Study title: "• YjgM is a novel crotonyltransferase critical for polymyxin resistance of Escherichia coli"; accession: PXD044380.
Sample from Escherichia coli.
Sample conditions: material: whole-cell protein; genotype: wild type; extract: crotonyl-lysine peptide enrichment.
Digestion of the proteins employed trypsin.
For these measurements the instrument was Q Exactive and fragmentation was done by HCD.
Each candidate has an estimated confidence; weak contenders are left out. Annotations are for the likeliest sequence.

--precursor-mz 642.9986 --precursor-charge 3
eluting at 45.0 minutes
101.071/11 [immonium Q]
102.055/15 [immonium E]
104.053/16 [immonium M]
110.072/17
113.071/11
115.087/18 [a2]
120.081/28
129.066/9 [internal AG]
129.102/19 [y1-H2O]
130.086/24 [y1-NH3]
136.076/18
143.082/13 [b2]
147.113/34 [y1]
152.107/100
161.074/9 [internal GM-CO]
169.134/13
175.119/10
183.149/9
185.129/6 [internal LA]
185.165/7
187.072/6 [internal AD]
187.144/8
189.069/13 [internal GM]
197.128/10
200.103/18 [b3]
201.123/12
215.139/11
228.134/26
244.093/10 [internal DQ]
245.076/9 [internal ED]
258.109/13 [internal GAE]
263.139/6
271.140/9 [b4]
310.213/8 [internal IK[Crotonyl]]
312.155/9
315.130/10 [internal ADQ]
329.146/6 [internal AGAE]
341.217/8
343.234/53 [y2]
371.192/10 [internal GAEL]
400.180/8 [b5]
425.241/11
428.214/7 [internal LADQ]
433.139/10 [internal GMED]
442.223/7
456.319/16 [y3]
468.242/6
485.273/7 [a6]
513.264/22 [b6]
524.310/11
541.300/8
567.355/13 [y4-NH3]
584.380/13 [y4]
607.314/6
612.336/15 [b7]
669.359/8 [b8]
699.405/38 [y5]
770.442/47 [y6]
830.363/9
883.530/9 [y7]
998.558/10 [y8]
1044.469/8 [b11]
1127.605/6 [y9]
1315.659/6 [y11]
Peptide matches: {"AAGAELVGMEDLADQIK[Crotonyl]K": "99%"}
Mods: crotonylation on K17
Molecular formula: C83H139N21O29S
Mass error: -1.5 ppm
Intensity explained: 62%
Species: Escherichia coli
Order not fixed by the main ion series: none